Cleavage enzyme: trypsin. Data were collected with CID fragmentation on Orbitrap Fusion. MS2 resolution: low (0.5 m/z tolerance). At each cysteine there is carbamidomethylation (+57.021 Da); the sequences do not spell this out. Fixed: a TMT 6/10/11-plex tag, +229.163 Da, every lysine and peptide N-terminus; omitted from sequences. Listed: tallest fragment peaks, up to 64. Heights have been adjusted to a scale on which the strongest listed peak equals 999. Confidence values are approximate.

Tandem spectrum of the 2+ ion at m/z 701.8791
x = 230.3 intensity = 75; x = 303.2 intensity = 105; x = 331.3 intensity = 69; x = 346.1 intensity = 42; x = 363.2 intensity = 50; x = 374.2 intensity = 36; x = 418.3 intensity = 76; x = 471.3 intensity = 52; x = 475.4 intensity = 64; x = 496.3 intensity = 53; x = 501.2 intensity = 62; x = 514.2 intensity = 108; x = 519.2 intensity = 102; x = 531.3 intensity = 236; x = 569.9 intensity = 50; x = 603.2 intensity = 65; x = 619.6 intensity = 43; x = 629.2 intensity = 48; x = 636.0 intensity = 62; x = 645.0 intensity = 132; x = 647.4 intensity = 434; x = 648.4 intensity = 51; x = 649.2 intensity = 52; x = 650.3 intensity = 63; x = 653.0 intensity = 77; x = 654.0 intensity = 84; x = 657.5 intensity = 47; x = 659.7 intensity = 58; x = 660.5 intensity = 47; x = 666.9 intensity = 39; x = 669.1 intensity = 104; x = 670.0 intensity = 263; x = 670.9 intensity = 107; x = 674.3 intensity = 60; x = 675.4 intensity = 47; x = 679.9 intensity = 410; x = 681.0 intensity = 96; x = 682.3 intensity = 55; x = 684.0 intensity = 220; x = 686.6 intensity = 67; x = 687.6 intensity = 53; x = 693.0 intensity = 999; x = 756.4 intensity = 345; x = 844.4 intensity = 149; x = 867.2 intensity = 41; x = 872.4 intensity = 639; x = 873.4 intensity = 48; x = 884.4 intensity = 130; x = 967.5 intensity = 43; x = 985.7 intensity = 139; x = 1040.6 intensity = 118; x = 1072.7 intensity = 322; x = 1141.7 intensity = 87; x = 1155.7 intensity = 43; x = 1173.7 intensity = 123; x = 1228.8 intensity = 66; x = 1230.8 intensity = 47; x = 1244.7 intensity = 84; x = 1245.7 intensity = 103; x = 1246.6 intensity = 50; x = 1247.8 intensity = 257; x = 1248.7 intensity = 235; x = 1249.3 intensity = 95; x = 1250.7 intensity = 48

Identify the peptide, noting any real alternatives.
- TSTQGPAPATSR - 0.99

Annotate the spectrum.
- y3, 363.2
- y5, 531.3
- y8, 756.4
- y9, 884.4
- y10, 985.7
- y11, 1072.7
- b1, 331.3
- b2, 418.3
- b3, 519.2
- b4, 647.4
- b7, 872.4
- b9, 1040.6
- b10, 1141.7
- b11, 1228.8
- y3-NH3, 346.1
- y5-NH3, 514.2
- y7-NH3, 682.3
- y10-H2O, 967.5
- b3-H2O, 501.2
- a1, 303.2
- prec-H2O++, 693.0
- b4 iso1, 648.4
- b7 iso1, 873.4

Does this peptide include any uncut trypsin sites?
Missed sites: 0.

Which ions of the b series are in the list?
b1, b2, b3, b4, b7, b9, b10 and b11.